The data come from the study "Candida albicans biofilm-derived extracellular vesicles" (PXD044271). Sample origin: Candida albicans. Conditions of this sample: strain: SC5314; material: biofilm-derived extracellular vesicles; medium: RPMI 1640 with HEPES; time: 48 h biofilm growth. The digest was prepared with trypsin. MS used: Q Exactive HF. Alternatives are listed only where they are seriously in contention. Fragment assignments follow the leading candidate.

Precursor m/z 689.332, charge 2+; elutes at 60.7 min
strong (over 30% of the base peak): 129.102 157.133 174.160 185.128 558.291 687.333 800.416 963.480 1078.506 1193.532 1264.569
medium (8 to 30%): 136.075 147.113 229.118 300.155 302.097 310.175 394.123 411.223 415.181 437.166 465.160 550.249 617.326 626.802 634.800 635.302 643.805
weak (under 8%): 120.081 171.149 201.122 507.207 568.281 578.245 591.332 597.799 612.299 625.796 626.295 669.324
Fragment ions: y1 +K (147.113), y2 +Y (310.175), y3 +T (411.223), y4 +F (558.291), y5 +E (687.333), y6 +I (800.416), y7 +Y (963.480), y8 +D (1078.506), y9 +D (1193.532), y10 +A (1264.569), b2 +IA (185.128), b3 +D (300.155), b4 +D (415.181), b5 +Y (578.245), y1-H2O (129.102), y5-H2O (669.324), a2 (157.133), a5 (550.249), internal-ADD (302.097), internal-DDY (394.123), internal-ADDY (465.160), internal-DDYI (507.207), imm(F) (120.081), imm(Y) (136.075)
First choice: IADDYIEFTYK
Probability correct: 0.99
Modified residues: none; Chemical formula: C65H92N12O21; Intensity explained: 78%; Cleavages seen: 10 of 10; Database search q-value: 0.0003; From protein: Metalloaminopeptidase (LAP41, A0A1D8PJE0); Protein positions: 54-64; Taxon: Candida albicans; Neutral mass: 1376.649 Da